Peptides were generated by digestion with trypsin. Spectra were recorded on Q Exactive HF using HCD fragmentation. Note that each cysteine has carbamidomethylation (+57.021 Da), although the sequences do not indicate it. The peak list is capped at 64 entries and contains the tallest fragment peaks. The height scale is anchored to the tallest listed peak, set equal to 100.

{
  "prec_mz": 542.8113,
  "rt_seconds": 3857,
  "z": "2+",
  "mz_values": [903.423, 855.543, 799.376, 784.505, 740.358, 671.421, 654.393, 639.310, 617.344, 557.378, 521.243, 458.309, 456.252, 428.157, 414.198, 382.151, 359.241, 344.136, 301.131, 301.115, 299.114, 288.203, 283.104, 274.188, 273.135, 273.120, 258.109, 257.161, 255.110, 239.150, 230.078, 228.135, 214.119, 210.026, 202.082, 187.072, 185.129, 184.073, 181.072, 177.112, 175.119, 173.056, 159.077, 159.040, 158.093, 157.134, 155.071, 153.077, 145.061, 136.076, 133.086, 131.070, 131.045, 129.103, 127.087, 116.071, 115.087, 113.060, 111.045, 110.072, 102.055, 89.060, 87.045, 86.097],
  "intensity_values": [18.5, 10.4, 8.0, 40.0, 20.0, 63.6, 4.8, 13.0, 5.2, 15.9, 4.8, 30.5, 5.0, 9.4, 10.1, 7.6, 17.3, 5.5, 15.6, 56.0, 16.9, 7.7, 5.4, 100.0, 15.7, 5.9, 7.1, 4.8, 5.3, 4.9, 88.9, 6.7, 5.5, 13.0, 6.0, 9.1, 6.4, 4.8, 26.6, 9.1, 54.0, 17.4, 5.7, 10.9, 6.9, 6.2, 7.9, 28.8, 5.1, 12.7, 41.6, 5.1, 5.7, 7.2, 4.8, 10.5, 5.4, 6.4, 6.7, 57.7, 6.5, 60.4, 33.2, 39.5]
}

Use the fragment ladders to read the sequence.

A neutral mass of 1083.608 Da follows from the precursor at m/z 542.8113 with charge 2+.

We read the y series from the C-terminus, starting from water plus a proton (19.018):
y1 175.119: +156.101 = R
y2 288.203: +113.084 = L/I
y3 359.241: +71.038 = A
y4 458.309: +99.068 = V
y5 557.378: +99.069 = V
y6 671.421: +114.043 = N
y7 784.505: +113.084 = L/I
y8 855.543: +71.038 = A
Final y -> MH+: 229.07 = a gap that could be D + N

b ions read from the N-terminal end; the starting point is a proton (1.007):
b1 159.040: +158.033 = D with the terminal +43.01
b2 230.078: +71.038 = A
b3 301.115: +71.037 = A
b4 414.198: +113.083 = L/I

(carb)-DAALNVVAIR matches; calculated mass 1083.604 Da. Caveat: nothing in these steps tells L from I.

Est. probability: 85%
Peak assignments: immonium L/I = 86.10; a1 = 131.05; internal AL-CO = 157.13; y1-NH3 = 158.09; b1 = 159.04; y1 = 175.12; internal AL = 185.13; a2 = 202.08; internal NV = 214.12; internal LN = 228.14; b2 = 230.08; a3 = 273.12; b3-H2O = 283.10; y2 = 288.20; b3 = 301.12; y3 = 359.24; b4 = 414.20; y4 = 458.31; y5 = 557.38; y6-NH3 = 654.39; y6 = 671.42; y7 = 784.51; y8 = 855.54